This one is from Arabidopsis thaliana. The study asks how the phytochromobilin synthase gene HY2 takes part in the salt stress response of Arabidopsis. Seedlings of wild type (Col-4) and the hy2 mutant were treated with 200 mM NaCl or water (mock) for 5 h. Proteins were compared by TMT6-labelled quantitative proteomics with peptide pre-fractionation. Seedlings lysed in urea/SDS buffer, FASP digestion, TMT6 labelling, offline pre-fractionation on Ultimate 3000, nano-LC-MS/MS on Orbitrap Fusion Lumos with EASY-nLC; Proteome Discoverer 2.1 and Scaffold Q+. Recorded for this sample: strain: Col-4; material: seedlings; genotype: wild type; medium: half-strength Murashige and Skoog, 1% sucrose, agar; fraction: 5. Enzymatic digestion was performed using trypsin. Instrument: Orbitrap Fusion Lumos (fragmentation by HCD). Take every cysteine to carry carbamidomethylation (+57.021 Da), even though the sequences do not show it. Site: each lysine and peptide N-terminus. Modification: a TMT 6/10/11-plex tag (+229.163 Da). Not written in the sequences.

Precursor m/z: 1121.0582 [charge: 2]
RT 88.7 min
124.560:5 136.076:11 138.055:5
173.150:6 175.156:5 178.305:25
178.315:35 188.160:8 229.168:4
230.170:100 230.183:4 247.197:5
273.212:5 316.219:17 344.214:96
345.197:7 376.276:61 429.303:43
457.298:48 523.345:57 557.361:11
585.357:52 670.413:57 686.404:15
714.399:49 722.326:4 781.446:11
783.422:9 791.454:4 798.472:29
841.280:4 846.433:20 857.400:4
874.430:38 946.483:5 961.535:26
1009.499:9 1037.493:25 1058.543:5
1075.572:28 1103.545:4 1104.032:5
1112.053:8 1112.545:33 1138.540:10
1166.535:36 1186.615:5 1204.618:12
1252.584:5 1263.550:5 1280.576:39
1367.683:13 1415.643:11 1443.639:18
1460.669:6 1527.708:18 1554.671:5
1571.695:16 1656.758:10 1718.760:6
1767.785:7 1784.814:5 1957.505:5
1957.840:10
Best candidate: NIQECYENYQFFK (confident, 99%)
Mods: only the fixed ones
Chemical formula: C97[13C]8H151N21[15N]2O29S
Theoretical neutral mass: 2240.0978 Da
Error: +1.8 ppm
Intensity explained: 86%
Cleavages seen: 12 of 12
Fragment ions:
ion	m/z
y1	376.276
y2	523.345
y3	670.413
y4	798.472
y5	961.535
y6	1075.572
y7	1204.618
y8	1367.683
y9	1527.708
y10	1656.758
y11	1784.814
b1	344.214
b2	457.298
b3	585.357
b4	714.399
b5	874.430
b6	1037.493
b7	1166.535
b8	1280.576
b9	1443.639
b10	1571.695
b11	1718.760
y4-17	781.446
y6-17	1058.543
y7-18	1186.615
y11-17	1767.785
b5-17	857.400
b8-17	1263.550
b10-17	1554.671
a1	316.219
a2	429.303
a3	557.361
a4	686.404
a5	846.433
a6	1009.499
a7	1138.540
a8	1252.584
a9	1415.643
precursor-18^2	1112.053
precursor-17^2	1112.545
immonium Y	136.076
whole tag	230.170